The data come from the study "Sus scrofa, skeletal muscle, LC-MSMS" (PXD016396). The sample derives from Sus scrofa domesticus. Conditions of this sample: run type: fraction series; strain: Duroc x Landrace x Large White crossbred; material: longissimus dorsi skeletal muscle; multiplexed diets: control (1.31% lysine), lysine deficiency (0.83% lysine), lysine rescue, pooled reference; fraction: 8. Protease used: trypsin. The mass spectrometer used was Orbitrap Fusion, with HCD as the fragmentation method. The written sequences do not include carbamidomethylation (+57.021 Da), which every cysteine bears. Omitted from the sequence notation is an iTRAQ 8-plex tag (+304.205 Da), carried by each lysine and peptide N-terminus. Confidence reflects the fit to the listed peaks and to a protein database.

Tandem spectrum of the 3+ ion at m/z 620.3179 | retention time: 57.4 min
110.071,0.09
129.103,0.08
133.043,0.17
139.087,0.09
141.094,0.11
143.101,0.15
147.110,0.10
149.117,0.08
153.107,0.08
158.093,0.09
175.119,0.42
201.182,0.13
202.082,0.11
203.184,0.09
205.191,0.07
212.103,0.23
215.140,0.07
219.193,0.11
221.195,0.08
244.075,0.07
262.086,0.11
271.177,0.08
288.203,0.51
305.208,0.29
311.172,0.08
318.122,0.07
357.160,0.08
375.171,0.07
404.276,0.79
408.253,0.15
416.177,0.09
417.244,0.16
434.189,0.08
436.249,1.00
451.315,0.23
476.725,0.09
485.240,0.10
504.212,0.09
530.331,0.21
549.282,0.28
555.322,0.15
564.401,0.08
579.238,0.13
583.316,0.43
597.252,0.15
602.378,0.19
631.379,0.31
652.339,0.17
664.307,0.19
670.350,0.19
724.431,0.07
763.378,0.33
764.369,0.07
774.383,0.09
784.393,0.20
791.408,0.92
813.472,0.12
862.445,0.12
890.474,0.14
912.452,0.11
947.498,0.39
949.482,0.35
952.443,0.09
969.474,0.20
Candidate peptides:
  MFSNQGVCTLEIR | near certain
Modifications: only the fixed ones | Theoretical neutral mass: 1857.9384 Da | Cleavages seen: 12 of 12 | Measured neutral mass: 1857.932 Da | Order taken from the database: none
Fragment ions: 133.043 (imm(C(cam))); 158.093 (y1-NH3); 175.119 (y1); 202.082 (int SN); 215.140 (int TL); 244.075 (int CT-H2O); 262.086 (int CT); 271.177 (y2-NH3); 288.203 (y2); 357.160 (int CTL-H2O); 375.171 (int CTL); 408.253 (a1); 417.244 (y3); 436.249 (b1); 504.212 (int CTLE); 530.331 (y4); 555.322 (a2); 583.316 (b2); 631.379 (y5); 652.339 (b3-H2O); 670.350 (b3); 774.383 (y6-NH3); 784.393 (b4); 791.408 (y6); 890.474 (y7); 912.452 (b5); 947.498 (y8); 952.443 (b6-NH3); 969.474 (b6)